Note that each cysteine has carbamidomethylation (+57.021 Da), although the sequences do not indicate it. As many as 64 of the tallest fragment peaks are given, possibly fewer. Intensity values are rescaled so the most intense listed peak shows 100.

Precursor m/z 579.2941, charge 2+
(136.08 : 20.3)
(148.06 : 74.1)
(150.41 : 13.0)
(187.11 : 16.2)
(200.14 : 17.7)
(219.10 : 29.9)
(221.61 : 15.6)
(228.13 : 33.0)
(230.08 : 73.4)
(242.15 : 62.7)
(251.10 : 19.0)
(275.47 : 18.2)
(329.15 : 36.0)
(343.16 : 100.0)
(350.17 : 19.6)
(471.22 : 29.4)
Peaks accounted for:
y1+ +E: 148.06
y2+ +A: 219.10
b2+ +ND: 230.08
b3+ +L: 343.16
b4+ +Q: 471.22
y3-H2O+: 329.15
internal QV-CO: 200.14
internal QV: 228.13
internal LQ: 242.15
First choice: NDLQLQVQAE
Match probability: 99%
Modifications: none
Calculated mass: 1156.5724 Da
Intensity explained: 79%
Cleavages seen: 5 of 9
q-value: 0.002
Order taken from the database: N1-D2, L5-Q8

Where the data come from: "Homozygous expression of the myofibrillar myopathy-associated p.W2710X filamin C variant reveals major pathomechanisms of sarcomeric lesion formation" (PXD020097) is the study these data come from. Species sampled: Mus musculus. Recorded for this sample: material: soleus muscle fiber sarcoplasm, laser-microdissected; extract: tryptic digest. Proteolysis: trypsin. Measurements were performed with Q Exactive as the instrument.